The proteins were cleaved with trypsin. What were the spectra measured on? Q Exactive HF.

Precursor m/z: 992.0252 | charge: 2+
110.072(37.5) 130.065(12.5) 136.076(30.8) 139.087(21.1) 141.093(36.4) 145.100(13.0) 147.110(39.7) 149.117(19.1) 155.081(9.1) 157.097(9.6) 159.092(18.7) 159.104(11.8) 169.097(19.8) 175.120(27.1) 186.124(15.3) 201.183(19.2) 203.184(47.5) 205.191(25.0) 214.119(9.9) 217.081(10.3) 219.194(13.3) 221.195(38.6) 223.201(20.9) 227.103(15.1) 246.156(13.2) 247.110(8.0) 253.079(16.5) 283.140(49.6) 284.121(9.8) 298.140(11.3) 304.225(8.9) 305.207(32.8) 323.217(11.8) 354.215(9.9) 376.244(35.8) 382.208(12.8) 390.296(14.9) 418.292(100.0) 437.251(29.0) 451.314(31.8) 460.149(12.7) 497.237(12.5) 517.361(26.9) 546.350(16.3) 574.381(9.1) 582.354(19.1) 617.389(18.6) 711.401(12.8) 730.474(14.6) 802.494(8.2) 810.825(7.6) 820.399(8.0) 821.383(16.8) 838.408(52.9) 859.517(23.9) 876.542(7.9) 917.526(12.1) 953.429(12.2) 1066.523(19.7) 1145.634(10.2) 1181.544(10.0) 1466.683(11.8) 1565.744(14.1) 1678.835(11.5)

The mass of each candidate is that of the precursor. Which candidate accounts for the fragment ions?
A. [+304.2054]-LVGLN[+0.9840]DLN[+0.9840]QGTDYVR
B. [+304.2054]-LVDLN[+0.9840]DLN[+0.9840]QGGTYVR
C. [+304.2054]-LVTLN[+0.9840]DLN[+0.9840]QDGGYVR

[+304.2054]-LVGLN[+0.9840]DLN[+0.9840]QGTDYVR, option A. Matched b and y ion counts: 14 for A, 6 for B and 6 for C.

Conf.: good, 95%
What each peak is:
ion	m/z
y1	175.120
y3	437.251
y7	838.408
y8	953.429
y9	1066.523
y10	1181.544
y13	1466.683
y14	1565.744
b1	418.292
b2	517.361
b3	574.381
b5	802.494
b6	917.526
b8	1145.634
y7-H2O	820.399
y7-NH3	821.383
a1	390.296
imm. Y	136.076